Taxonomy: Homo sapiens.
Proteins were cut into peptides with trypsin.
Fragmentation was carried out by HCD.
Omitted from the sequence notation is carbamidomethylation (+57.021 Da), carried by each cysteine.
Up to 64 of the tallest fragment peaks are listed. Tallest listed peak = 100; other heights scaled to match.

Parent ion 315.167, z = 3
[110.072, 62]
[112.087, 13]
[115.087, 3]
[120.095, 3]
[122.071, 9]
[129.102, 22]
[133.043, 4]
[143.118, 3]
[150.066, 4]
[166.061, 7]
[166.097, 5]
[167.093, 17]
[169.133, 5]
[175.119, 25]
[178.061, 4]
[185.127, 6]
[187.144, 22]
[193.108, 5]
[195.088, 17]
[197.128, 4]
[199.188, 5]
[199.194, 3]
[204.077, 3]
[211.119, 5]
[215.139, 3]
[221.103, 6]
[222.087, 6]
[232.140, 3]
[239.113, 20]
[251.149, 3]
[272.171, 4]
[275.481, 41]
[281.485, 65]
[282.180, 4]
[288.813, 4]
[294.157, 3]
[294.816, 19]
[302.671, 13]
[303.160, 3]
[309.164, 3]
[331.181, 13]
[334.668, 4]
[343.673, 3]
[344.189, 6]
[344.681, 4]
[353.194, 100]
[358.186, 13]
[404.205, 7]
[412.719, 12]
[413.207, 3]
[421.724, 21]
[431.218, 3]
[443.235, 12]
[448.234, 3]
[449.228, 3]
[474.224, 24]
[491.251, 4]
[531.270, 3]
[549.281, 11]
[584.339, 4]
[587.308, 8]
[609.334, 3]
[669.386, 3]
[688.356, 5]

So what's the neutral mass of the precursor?
The value is 942.479 Da, the product of (m/z − 1.00728) and 3.

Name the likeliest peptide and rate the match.
THTLCRR (very high, 99%)

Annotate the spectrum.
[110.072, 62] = Imm-H
[112.087, 13] = Imm-R-NH3
[115.087, 3] = n/a
[120.095, 3] = n/a
[122.071, 9] = n/a
[129.102, 22] = n/a
[133.043, 4] = Imm-C(cam)
[143.118, 3] = n/a
[150.066, 4] = n/a
[166.061, 7] = n/a
[166.097, 5] = n/a
[167.093, 17] = n/a
[169.133, 5] = n/a
[175.119, 25] = y1+
[178.061, 4] = n/a
[185.127, 6] = n/a
[187.144, 22] = int TL-CO
[193.108, 5] = n/a
[195.088, 17] = n/a
[197.128, 4] = int TL-H2O
[199.188, 5] = n/a
[199.194, 3] = n/a
[204.077, 3] = n/a
[211.119, 5] = a2+
[215.139, 3] = int TL
[221.103, 6] = b2-H2O+
[222.087, 6] = n/a
[232.140, 3] = n/a
[239.113, 20] = b2+
[251.149, 3] = n/a
[272.171, 4] = n/a
[275.481, 41] = n/a
[281.485, 65] = y6+++
[282.180, 4] = n/a
[288.813, 4] = n/a
[294.157, 3] = y4-NH3++
[294.816, 19] = n/a
[302.671, 13] = y4++
[303.160, 3] = n/a
[309.164, 3] = p-H2O+++
[331.181, 13] = n/a
[334.668, 4] = n/a
[343.673, 3] = n/a
[344.189, 6] = y5-H2O++
[344.681, 4] = y5-NH3++
[353.194, 100] = y5++
[358.186, 13] = n/a
[404.205, 7] = n/a
[412.719, 12] = y6-H2O++
[413.207, 3] = y6-NH3++
[421.724, 21] = y6++
[431.218, 3] = n/a
[443.235, 12] = n/a
[448.234, 3] = n/a
[449.228, 3] = n/a
[474.224, 24] = y3-NH3+
[491.251, 4] = y3+
[531.270, 3] = int TLCR
[549.281, 11] = n/a
[584.339, 4] = n/a
[587.308, 8] = y4-NH3+
[609.334, 3] = n/a
[669.386, 3] = n/a
[688.356, 5] = y5-NH3+